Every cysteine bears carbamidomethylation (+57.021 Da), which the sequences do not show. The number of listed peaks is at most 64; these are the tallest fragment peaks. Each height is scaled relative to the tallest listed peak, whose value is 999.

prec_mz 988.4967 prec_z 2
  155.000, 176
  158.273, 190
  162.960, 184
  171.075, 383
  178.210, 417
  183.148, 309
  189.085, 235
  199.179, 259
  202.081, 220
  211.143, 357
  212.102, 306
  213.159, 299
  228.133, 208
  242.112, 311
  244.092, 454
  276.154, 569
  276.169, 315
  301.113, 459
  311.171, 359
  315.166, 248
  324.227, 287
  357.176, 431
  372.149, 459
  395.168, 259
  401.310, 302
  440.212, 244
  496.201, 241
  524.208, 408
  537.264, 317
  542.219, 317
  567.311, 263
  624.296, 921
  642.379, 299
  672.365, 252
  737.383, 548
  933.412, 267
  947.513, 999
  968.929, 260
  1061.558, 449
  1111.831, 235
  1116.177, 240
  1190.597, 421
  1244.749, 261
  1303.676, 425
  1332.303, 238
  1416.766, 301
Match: STAGGGEIIENPILSNFKE, near certain, 99%
PTMs: none
Precursor error: -5.6 ppm
Bonds covered: 10 of 18
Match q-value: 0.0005
Source protein: DNA-directed RNA polymerase subunit beta' (rpoC, A5FIJ4)
Residues: 762-780
Taxon: Flavobacterium johnsoniae
Precursor neutral mass: 1974.979 Da
Ions assigned:
171.075  b2-H2O
189.085  b2
242.112  b3-H2O
244.092  internal-GGE
276.154  y2
301.113  internal-GGGE
315.166  internal-LSN
324.227  internal-PIL
357.176  internal-IEN
537.264  y4
542.219  b7-H2O
624.296  y5
672.365  internal-PILSNF
737.383  y6
947.513  y8
1061.558  y9
1190.597  y10
1303.676  y11
1416.766  y12

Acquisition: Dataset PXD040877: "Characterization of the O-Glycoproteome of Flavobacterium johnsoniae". Organism: Flavobacterium johnsoniae UW101. Peptides were generated by digestion with trypsin. Spectrometer: Orbitrap Fusion Lumos.